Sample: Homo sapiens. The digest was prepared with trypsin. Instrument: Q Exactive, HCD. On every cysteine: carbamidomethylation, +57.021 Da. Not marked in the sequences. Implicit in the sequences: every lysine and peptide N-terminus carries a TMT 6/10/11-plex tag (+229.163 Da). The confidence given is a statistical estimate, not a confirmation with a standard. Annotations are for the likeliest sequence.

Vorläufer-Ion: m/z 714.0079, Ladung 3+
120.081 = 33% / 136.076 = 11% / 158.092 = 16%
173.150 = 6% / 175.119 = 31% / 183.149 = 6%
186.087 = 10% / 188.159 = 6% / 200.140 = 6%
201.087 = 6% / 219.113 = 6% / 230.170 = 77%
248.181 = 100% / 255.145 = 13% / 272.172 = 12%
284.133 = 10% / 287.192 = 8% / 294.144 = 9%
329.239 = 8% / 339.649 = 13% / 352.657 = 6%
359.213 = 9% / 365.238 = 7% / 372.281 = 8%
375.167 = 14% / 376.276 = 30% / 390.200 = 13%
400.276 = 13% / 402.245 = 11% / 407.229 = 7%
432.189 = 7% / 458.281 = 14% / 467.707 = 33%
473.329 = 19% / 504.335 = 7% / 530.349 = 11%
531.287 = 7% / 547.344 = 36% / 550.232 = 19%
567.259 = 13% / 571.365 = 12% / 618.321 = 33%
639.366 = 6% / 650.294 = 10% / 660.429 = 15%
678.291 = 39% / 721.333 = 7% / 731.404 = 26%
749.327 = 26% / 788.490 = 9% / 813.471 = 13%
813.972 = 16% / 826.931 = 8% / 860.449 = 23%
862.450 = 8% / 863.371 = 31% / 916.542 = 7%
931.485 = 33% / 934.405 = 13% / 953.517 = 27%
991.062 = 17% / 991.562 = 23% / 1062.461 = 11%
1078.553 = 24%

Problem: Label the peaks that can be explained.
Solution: y1 +R = 175.119 | y3 +NL = 402.245 | y4 +E = 531.287 | y5 +S = 618.321 | y6 +I = 731.404 | y7 +E = 860.449 | y8 +A = 931.485 | y9 +F = 1078.553 | b1 +C = 390.200 | b2 +C = 550.232 | b3 +Q = 678.291 | b4 +A = 749.327 | b5 +N = 863.371 | b6 +A = 934.405 | b7 +Q = 1062.461 | y1-17 = 158.092 | a3 = 650.294 | a4 = 721.333 | immonium F = 120.081 | tag ion = 230.170

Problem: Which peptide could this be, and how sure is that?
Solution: CCQANAQFAEISENLR
Conf.: confident, 99%

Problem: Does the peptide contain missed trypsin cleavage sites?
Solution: No.

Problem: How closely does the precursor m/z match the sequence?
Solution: With a calculated m/z of 714.0086, the error comes to -1.0 ppm.

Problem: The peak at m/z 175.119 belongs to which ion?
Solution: m/z 175.119 represents y1, namely the last residue (R), charge 1+.